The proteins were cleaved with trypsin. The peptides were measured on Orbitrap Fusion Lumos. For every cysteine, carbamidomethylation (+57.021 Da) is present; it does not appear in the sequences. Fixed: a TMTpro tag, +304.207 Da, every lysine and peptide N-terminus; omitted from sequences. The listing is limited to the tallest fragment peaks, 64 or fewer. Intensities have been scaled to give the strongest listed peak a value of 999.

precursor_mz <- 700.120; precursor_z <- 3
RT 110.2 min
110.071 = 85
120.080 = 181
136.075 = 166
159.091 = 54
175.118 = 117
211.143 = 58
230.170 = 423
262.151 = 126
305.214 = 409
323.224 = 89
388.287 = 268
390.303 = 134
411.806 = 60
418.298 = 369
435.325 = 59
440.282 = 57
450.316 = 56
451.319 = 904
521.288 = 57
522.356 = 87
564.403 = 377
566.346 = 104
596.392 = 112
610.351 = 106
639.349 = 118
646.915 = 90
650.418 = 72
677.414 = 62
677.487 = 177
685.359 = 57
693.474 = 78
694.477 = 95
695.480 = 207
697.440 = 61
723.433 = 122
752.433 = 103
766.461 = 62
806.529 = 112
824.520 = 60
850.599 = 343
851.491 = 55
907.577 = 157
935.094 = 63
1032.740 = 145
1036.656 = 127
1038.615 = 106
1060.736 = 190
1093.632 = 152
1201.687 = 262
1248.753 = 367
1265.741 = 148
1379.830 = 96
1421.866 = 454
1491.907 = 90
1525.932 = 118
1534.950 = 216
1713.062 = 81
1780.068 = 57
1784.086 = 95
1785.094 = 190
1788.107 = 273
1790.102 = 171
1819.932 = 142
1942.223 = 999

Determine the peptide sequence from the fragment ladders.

Precursor neutral mass is 2097.338 Da (m/z 700.120, charge state 3+).

y ions in order from the C-terminus, measured from water plus a proton (19.018):
y1 451.319: +432.301 = K(+304.21)
y2 564.403: +113.084 = L/I
y3 677.487: +113.084 = L/I
y4 806.529: +129.042 = E
y5 907.577: +101.048 = T
y6 1038.615: +131.038 = M
y8 1248.753: +210.138 = perhaps L/I + P (order unknown)
Between the last y ion and the whole peptide (MH+): 849.59 = perhaps K(+304.21) + L/I, after taking off the terminal +304.21 (order unknown)

b ladder, read from the N-terminal end, beginning with a proton (1.007):
b1 418.298: +417.291 = L/I with the terminal +304.21
b2 850.599: +432.301 = K(+304.21)
b4 1060.736: +210.137 = perhaps L/I + P (order unknown)
b(n) 1421.866: +361.130 = unidentified residues
b(n) 1534.950: +113.084 = L/I
Subtracting water and the last b ion from MH+: 545.38 = perhaps K(+304.21) + L/I (order unknown)

That gives LK<gap 210.137>MTELLK; these steps do not settle the rest. L is written for L/I.

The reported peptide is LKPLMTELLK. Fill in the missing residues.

210.137 Da is PL, whose residues add up to 210.137.
Peptide mass: 2097.342 Da (calculated).

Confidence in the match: high
Annotation: 451.319 y1+ | 1421.866 b7+ | 305.214 cleaved tag | 564.403 y2+ | 418.298 b1+ | 1248.753 y8+ | 850.599 b2+ | 1534.950 b8+ | 1060.736 b4+ | 677.487 y3+ | 907.577 y5+ | 1032.740 a4+ | 390.303 a1+ | 596.392 b5++ | 806.529 y4+ | 1038.615 y6+ | 646.915 b6++ | 522.356 b4-NH3++ | 824.520 b9++ | 685.359 internal PLMTEL